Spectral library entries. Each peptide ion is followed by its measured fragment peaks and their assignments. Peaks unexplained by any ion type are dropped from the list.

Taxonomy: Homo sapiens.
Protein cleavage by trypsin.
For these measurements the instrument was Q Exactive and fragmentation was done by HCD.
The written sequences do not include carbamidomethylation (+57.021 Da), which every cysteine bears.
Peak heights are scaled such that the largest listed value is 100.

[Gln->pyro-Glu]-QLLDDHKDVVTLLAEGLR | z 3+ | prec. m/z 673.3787
175.121 19 y1
187.145 18 int TL-CO
197.131 15 a2
201.127 8 int VT
215.140 16 int TL
345.228 23 y3
474.269 29 y4
474.730 18 b8^2
524.264 25 b9^2
545.310 100 y5
615.322 14 b11-H2O^2
658.394 96 y6
667.361 14 prec-H2O^3
680.871 9 b12^2
771.481 39 y7
833.414 9 b7
872.532 60 y8
948.456 15 b8
1047.533 23 b9
1146.580 14 b10
1229.629 11 b11-H2O
1247.615 9 b11
Estimated confidence: 99%